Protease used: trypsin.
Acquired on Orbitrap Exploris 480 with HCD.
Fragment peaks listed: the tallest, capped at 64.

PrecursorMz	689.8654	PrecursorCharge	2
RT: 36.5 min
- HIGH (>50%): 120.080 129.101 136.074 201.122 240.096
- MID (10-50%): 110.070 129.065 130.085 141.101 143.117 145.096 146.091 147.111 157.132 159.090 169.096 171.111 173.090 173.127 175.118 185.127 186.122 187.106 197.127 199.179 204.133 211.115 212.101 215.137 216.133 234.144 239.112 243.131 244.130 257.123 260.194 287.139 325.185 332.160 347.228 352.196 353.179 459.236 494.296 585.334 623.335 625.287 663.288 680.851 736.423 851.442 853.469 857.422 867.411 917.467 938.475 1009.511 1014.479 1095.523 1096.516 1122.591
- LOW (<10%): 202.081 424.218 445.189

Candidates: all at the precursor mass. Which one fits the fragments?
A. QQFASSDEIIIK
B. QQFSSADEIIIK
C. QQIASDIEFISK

QQIASDIEFISK, listed as C. b and y ions matched: 4 for A, 4 for B and 11 for C.

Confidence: 0.99
Peak assignments: immonium F (120.080), y1-H2O (129.101), y1-NH3 (130.085), y1 (147.111), IA-CO internal (157.132), IS-CO internal (173.127), IA internal (185.127), IS internal (201.122), IE-CO internal (215.137), y2-H2O (216.133), y2 (234.144), b2-H2O (239.112), b2-NH3 (240.096), IE internal (243.131), b2 (257.123), y3 (347.228), b3-H2O (352.196), b3-NH3 (353.179), b4-NH3 (424.218), SDIE internal (445.189), y4 (494.296), y5 (623.335), b6-H2O (625.287), precursor-H2O^2+ (680.851), y6 (736.423), y7 (851.442), b8-H2O (867.411), y8 (938.475), y9 (1009.511), b9-H2O (1014.479), y10 (1122.591)